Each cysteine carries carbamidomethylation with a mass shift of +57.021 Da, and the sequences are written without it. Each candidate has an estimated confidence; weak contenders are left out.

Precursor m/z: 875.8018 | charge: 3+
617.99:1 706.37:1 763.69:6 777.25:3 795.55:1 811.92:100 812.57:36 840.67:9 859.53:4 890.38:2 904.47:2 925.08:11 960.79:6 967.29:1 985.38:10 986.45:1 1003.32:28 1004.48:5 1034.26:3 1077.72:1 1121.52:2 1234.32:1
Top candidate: VVDASSFALLPPGHPQSTVYVLAEK (prob. 90%)
Mods: none
Molecular formula: C121H189N29O36
Monoisotopic mass: 2624.3850 Da
Explained intensity: 74%
Backbone bonds with an ion: 4 of 24
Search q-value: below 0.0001
Observed mass: 2624.384 Da
What each peak is:
617.99 1 ?
706.37 1 ?
763.69 6 y14 2+
777.25 3 b8
795.55 1 ?
811.92 100 y15 2+
812.57 36 ?
840.67 9 ?
859.53 4 y16-H2O 2+
890.38 2 ?
904.47 2 ?
925.08 11 y17 2+
960.79 6 y18 2+
967.29 1 ?
985.38 10 b10-H2O
986.45 1 b10-H2O 13C
1003.32 28 b10
1004.48 5 b10 13C
1034.26 3 ?
1077.72 1 ?
1121.52 2 ?
1234.32 1 ?

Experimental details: The origin of the sample is Verticillium longisporum. Conditions of this sample: strain: Vl43; material: culture supernatant (exoproteome); medium: simulated xylem medium; time: 4 days in test medium after 4 days pre-culture. The proteins had been digested by trypsin. Fragmentation: CID; instrument: LTQ Orbitrap Velos. Fragments were measured at unit resolution, so match them within 0.5 m/z.